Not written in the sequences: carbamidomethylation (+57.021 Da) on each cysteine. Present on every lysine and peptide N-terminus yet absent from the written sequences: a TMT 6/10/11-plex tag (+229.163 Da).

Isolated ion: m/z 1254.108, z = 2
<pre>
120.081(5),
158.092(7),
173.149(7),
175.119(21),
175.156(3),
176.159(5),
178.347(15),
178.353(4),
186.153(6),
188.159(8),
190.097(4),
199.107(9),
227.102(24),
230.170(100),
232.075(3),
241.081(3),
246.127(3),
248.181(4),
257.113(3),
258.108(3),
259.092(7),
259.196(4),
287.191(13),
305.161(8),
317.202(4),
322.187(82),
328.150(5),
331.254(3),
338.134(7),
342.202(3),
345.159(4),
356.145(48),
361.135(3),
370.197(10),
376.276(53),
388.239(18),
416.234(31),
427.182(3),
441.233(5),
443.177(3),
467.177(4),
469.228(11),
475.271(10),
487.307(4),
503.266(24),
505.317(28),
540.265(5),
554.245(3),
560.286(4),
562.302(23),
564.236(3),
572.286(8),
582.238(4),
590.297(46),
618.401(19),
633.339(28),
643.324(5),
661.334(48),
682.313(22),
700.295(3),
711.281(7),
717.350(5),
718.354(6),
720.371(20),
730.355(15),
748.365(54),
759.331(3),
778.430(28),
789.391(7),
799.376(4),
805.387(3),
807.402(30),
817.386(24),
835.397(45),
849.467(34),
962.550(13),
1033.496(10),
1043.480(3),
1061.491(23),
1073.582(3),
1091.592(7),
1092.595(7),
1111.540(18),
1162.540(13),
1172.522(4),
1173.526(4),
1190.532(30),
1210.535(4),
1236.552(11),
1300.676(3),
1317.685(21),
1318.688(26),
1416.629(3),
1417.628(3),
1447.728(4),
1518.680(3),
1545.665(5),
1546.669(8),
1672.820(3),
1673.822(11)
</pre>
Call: GESSASSPEEPEEIACLEK, 99%
Mods: only the fixed ones | Theoretical neutral mass: 2506.2151 Da | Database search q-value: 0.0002 | Source protein: A-kinase anchor protein 12 (Akap12, Q9WTQ5) | Position in protein: 549-567 | Organism: Mus musculus | Measured neutral mass: 2506.201 Da | Order not shown by the fragments: P8-E9, P11-E12
Assignments: 199.107 = int. PE-CO, 227.102 = int. PE, 230.170 = intact tag, 232.075 = int. AC, 241.081 = int. EE-H2O, 259.092 = int. EE, 259.196 = a(1), 287.191 = b(1), 338.134 = int. PEE-H2O, 345.159 = int. IAC, 356.145 = int. PEE, 376.276 = y(1), 388.239 = a(2), 416.234 = b(2), 443.177 = int. SPEE, 469.228 = int. PEEI, 475.271 = a(3), 487.307 = y(2)-H2O, 503.266 = b(3), 505.317 = y(2), 540.265 = int. PEEIA, 562.302 = a(4), 572.286 = b(4)-H2O, 582.238 = int. PEEPE, 590.297 = b(4), 618.401 = y(3), 633.339 = a(5), 643.324 = b(5)-H2O, 661.334 = b(5), 700.295 = int. PEEIAC, 711.281 = int. PEEPEE, 720.371 = a(6), 730.355 = b(6)-H2O, 748.365 = b(6), 778.430 = y(4), 807.402 = a(7), 817.386 = b(7)-H2O, 835.397 = b(7), 849.467 = y(5), 962.550 = y(6), 1033.496 = a(9), 1043.480 = b(9)-H2O, 1061.491 = b(9), 1073.582 = y(7)-H2O, 1091.592 = y(7), 1092.595 = y(7) iso1, 1162.540 = a(10), 1172.522 = b(10)-H2O, 1173.526 = b(10)-H2O iso1, 1190.532 = b(10), 1317.685 = y(9), 1318.688 = y(9) iso1, 1416.629 = b(12), 1417.628 = b(12) iso1, 1545.665 = b(13), 1546.669 = b(13) iso1, 1672.820 = y(12)

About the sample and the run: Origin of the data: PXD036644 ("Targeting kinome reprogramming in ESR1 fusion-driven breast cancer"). The study covers Homo sapiens and Mus musculus. Sample details: material: patient-derived xenograft tumor; clinical group: ER-positive breast cancer; fraction: 04. Proteins were digested with trypsin. MS instrument: LTQ Orbitrap | fragmentation: HCD.